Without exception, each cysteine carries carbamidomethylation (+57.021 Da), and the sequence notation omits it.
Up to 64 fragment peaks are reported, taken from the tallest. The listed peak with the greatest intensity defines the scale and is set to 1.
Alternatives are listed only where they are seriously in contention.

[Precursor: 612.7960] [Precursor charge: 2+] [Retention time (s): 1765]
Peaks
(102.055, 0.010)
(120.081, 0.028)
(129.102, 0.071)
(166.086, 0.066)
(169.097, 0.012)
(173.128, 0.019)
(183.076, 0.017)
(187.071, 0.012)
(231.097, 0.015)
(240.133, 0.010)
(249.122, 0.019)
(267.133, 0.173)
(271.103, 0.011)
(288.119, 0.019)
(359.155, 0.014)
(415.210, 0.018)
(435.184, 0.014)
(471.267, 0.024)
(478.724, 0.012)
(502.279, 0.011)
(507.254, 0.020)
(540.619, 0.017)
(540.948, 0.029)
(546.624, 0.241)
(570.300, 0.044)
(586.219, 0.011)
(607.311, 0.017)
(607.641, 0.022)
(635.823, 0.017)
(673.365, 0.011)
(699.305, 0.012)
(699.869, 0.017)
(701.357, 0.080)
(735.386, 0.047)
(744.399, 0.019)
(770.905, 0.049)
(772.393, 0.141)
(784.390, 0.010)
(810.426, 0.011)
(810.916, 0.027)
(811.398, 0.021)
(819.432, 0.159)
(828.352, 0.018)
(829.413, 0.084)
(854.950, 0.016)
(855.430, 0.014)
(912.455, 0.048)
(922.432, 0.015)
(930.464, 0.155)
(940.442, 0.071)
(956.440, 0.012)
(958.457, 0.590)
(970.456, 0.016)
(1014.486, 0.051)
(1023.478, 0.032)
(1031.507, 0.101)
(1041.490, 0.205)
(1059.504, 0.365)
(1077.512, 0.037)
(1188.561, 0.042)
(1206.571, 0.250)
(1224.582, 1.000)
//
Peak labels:
1224.582 p
958.457 b9
1059.504 b10
1041.490 b10-H2O
267.133 y2
930.464 a9
772.393 b7
1031.507 a10
829.413 b8
701.357 b6
940.442 b9-H2O
166.086 y1
120.081 F immonium
471.267 b4
811.398 b8-H2O
249.122 y2-H2O
288.119 internal GET
744.399 a7
415.210 b8++
231.097 internal TE
435.184 y4-H2O
359.155 internal TEAG
187.071 internal GE
673.365 a6
102.055 E immonium
Leading candidate: ARKDTEAGETF (99%)
Mods: none
Theoretical neutral mass: 1223.5782 Da
Precursor error: -0.6 ppm
Explained intensity: 69%
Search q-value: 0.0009
Species: Homo sapiens
Observed mass: 1223.577 Da
Residues whose order the peaks leave open: A1-D4, T5-E6

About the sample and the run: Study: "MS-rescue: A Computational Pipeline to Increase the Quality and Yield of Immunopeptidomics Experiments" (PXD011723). Species: Homo sapiens. Prep note: protease digestion skipped. The peptides were measured on Orbitrap Fusion Lumos.